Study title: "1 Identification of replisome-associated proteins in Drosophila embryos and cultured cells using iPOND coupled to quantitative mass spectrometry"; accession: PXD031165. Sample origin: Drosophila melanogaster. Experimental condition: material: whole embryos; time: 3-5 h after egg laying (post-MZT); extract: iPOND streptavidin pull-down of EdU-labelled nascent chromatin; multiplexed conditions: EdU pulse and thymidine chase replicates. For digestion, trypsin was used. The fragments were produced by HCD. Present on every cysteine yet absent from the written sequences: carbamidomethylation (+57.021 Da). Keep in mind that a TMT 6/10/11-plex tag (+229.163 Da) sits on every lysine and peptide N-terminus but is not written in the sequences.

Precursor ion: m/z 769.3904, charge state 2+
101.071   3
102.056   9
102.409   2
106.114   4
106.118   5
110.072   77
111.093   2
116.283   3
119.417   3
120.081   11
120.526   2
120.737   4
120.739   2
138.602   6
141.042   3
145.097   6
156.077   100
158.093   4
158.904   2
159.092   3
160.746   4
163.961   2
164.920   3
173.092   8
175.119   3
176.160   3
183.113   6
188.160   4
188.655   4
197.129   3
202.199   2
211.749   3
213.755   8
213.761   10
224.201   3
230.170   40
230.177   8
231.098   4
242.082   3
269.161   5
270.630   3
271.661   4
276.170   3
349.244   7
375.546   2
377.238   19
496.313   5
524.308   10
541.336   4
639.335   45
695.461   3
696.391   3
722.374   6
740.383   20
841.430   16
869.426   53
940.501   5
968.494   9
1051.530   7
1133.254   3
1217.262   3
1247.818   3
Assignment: FFDTEVTAEIH, probability 0.99
Formula: C68[13C]4H105N14[15N]O22
Calculated monoisotopic mass: 1536.7663 Da
Cleavages seen: 8 of 10
Termini: one end was not made by the enzyme
Stretches of unproven order: T7-E9
Peak assignments: 102.056 is imm E | 110.072 is imm H | 120.081 is imm F | 145.097 is int. TA-CO | 156.077 is y1 | 173.092 is int. TA | 230.170 is intact tag | 231.098 is int. TE | 269.161 is y2 | 349.244 is a1 | 377.238 is b1 | 496.313 is a2 | 524.308 is b2 | 639.335 is b3 | 722.374 is b4-H2O | 740.383 is b4 | 841.430 is a5 | 869.426 is b5 | 940.501 is a6 | 968.494 is b6 | 1051.530 is b7-H2O